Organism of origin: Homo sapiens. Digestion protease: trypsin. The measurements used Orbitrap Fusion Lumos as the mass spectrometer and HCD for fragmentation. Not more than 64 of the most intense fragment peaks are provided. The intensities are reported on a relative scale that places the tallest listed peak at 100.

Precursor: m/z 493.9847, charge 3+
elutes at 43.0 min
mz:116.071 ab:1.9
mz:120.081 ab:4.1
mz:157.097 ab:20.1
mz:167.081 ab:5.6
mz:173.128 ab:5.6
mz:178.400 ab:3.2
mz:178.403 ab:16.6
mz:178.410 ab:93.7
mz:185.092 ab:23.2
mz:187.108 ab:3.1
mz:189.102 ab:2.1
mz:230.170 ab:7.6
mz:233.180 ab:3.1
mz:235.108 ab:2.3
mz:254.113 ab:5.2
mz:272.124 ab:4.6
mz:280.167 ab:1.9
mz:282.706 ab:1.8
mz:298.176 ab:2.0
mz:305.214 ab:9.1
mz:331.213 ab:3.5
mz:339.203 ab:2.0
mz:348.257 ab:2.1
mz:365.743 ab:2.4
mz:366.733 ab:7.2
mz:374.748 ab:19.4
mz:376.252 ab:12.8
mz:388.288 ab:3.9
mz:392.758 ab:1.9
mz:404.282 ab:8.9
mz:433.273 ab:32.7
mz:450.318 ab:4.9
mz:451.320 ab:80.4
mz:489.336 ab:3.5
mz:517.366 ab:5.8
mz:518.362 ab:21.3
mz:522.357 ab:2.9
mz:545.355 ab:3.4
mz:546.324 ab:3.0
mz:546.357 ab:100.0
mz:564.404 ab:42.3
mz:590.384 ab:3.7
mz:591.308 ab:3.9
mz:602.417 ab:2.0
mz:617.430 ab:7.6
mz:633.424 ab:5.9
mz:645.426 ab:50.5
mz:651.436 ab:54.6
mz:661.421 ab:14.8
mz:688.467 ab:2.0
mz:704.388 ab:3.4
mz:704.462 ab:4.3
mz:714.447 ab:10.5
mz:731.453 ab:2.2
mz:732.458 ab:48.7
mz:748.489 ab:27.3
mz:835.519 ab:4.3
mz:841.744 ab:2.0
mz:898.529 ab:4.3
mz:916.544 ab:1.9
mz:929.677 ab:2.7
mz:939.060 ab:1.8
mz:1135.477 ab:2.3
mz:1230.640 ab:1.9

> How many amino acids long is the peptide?
The peptide has 9 residues.

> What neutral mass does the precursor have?
1478.932 Da; that is (m/z − 1.00728) times 3.

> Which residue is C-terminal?
K, lysine.

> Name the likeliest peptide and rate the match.
1. [TMTpro]-AGLVSPSLK[TMTpro]: 0.99

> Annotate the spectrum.
y1 = 451.320 | y2 = 564.404 | y2 2+ = 282.706 | y3 = 651.436 | y4 = 748.489 | y4 2+ = 374.748 | y5 = 835.519 | b1 = 376.252 | b2 = 433.273 | b3 = 546.357 | b4 = 645.426 | b5 = 732.458 | b7 = 916.544 | y3-H2O = 633.424 | y4-H2O 2+ = 365.743 | b5-H2O = 714.447 | b7-H2O = 898.529 | a1 = 348.257 | a3 = 518.362 | a4 = 617.430 | a5 = 704.462 | int SP-CO = 157.097 | int SP-H2O = 167.081 | int SP = 185.092 | int VS = 187.108 | int SPS-H2O = 254.113 | int SPS = 272.124 | int PSL-H2O = 280.167 | int PSL = 298.176 | intact tag = 305.214

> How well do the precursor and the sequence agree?
Error in ppm: +0.3 (calculated m/z 493.9845).

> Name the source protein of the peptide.
Serine/arginine-rich splicing factor 11 (SRSF11, Q05519), residues 203 to 211.